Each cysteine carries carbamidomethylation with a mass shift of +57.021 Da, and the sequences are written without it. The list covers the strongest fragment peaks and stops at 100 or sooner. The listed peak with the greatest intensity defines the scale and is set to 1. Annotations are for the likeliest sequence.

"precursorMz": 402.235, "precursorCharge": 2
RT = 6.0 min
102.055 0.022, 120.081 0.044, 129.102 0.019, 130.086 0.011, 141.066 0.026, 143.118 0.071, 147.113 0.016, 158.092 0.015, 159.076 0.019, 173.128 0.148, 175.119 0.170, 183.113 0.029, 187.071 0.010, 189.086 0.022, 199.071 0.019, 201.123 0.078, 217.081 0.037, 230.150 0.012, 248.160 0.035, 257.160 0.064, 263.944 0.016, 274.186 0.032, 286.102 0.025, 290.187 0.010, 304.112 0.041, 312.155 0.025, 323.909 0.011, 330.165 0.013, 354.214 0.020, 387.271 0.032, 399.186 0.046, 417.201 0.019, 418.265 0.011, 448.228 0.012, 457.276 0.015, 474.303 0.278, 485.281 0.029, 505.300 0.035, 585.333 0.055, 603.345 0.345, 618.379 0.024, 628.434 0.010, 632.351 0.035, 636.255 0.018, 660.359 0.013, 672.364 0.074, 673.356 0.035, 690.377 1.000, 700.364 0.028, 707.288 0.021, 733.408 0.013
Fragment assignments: {"y1 +R": 175.119, "y2 +V": 274.186, "y3 +L": 387.271, "y4 +S": 474.303, "y5 +E": 603.345, "y6 +S": 690.377, "b2 +IS": 201.123, "b3 +E": 330.165, "b4 +S": 417.201, "y1-NH3": 158.092, "y2-NH3": 257.160, "y4-NH3": 457.276, "y5-H2O": 585.333, "y6-H2O": 672.364, "y6-NH3": 673.356, "b2-H2O": 183.113, "b3-H2O": 312.155, "b4-H2O": 399.186, "a2": 173.128, "internal SE-CO": 189.086, "internal SE-H2O": 199.071, "internal SE": 217.081, "internal SES-H2O": 286.102, "internal SES": 304.112, "imm. E": 102.055}
Potential peptides:
  ISESLVR, 0.90
PTMs: none | Monoisotopic mass: 802.4549 Da | Cleavages seen: 6 of 6 | Precursor neutral mass: 802.455 Da

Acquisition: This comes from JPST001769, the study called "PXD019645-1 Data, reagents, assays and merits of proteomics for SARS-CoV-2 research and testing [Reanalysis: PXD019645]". The sample was digested using trypsin. Spectra from Orbitrap Fusion Lumos.